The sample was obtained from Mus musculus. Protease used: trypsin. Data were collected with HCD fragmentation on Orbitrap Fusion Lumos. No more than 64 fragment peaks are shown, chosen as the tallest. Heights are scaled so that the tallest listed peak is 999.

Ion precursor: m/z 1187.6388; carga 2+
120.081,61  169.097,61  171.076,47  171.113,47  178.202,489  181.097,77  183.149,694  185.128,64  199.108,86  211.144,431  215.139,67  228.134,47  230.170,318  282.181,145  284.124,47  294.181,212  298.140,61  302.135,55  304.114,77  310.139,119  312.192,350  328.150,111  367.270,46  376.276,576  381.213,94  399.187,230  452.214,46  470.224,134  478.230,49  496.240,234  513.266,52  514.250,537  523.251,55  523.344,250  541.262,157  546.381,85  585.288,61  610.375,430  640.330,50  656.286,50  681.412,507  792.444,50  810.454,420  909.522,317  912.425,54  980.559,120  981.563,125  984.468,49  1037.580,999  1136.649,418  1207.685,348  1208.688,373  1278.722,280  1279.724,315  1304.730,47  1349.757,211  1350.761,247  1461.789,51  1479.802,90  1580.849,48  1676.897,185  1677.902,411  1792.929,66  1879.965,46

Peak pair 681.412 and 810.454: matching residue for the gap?
It works out to 129.042, which fits glutamate (E) (residue mass 129.043).

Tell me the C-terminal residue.
Lysine, K.

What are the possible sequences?
LAPITSDPTEAAAVGAVEASFK[TMT6plex]
Est. probability: 99%

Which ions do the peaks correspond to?
y8 at 1037.580 | int. PI-CO at 183.149 | y1 at 376.276 | int. PITSD at 514.250 | y4 at 681.412 | int. PI at 211.144 | y3 at 610.375 | y5 at 810.454 | y9 at 1136.649 | y10 isotope at 1208.688 | int. PIT at 312.192 | y10 at 1207.685 | intact tag at 230.170 | y6 at 909.522 | y11 isotope at 1279.724 | y11 at 1278.722 | y2 at 523.344 | y12 isotope at 1350.761 | int. PTEA at 399.187 | int. PIT-H2O at 294.181 | y12 at 1349.757 | y15 at 1676.897 | int. PTEAAA at 541.262 | b3 at 282.181 | int. PTEAA at 470.224 | y7 isotope at 981.563 | y7 at 980.559 | int. PTE-H2O at 310.139 | int. PTE at 328.150 | int. PT at 199.108 | int. TSD at 304.114 | int. PT-H2O at 181.097 | int. IT at 215.139 | b2 at 185.128 | immonium F at 120.081 | int. AP at 169.097 | int. TEA at 302.135 | y5-H2O at 792.444 | int. AVG at 228.134 | int. AV at 171.113 | int. TEA-H2O at 284.124